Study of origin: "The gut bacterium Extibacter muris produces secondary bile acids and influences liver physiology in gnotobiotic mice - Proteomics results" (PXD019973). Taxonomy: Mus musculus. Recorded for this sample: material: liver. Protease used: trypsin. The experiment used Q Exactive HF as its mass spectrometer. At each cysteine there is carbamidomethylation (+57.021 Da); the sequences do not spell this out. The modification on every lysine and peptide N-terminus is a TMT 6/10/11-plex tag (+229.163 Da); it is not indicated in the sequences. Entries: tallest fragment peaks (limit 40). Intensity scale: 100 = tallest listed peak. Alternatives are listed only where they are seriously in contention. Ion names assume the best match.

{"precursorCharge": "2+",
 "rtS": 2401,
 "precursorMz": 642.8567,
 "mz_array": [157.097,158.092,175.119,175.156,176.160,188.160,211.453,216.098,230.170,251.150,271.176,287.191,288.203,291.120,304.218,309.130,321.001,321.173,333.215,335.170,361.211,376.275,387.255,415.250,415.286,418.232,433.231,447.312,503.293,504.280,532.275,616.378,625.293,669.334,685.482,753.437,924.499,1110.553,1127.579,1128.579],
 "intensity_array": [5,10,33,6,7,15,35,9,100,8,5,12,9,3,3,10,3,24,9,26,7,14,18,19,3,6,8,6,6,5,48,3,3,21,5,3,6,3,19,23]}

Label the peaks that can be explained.
- 175.119: y1
- 288.203: y2
- 503.293: y4
- 616.378: y5
- 753.437: y6
- 924.499: y8
- 361.211: b1
- 418.232: b2
- 532.275: b3
- 669.334: b4
- 335.170: b4^2+
- 158.092: y1-17
- 271.176: y2-17
- 433.231: b6-18^2+
- 333.215: a1
- 504.280: a3
- 309.130: internal-GNH
- 230.170: cleaved tag

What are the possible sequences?
MGNHLTNLR
Confidence in the match: 0.99

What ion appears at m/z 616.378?
The peak at m/z 616.378 belongs to y5, i.e. the last 5 residues (LTNLR), charge 1+.